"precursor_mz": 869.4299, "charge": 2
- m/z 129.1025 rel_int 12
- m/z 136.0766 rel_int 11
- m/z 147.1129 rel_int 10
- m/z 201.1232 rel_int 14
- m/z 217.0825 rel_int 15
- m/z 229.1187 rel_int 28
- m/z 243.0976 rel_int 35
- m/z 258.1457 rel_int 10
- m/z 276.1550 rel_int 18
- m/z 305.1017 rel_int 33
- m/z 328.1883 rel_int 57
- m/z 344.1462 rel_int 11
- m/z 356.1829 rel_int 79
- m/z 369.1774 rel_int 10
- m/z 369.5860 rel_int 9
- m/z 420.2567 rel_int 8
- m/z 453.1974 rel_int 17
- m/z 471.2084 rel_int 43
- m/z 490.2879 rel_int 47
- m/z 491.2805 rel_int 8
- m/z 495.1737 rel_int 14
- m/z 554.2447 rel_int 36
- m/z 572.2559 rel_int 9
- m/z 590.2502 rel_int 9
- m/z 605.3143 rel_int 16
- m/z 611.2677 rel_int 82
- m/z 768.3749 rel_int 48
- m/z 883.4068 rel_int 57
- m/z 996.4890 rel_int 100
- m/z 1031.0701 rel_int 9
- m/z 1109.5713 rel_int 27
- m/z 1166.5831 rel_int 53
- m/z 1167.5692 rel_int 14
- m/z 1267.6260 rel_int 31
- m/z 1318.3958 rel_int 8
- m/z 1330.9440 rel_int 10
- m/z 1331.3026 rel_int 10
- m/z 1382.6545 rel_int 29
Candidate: (fo)-VDIDTGIIDYDTLEK
Posterior probability: 90%
Modifications: formylation on the N-terminus
Molecular formula: C76H120N16O30
Theoretical neutral mass: 1736.8356 Da
Matched intensity: 82%
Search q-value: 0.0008
Taxon: Sordaria macrospora
Order not shown by the fragments: V1-D2, T12-L13
Annotation: 996.49: y8+; 611.27: b6-H2O+; 356.18: b3+; 883.41: y7+; 328.19: a3+; 1166.58: y10+; 768.37: y6+; 490.29: y4+; 471.21: b4+; 554.24: b5-H2O+; 243.10: b2+; 229.12: internal DI; 1109.57: y9+; 276.16: y2+; 453.20: b4-H2O+; 605.31: y5+; 217.08: internal DT; 495.17: internal DYDT; 201.12: internal DI-CO; 129.10: y1-H2O+; 344.15: internal DID; 136.08: imm(Y); 258.15: y2-H2O+; 147.11: y1+; 572.26: b5+

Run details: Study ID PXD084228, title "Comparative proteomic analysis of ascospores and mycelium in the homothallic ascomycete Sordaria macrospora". The sample analysed here came from Sordaria macrospora. Recorded for this sample: genotype: wild type; medium: SWG medium. The peptides result from digestion with trypsin. Setup: Q Exactive HF, HCD.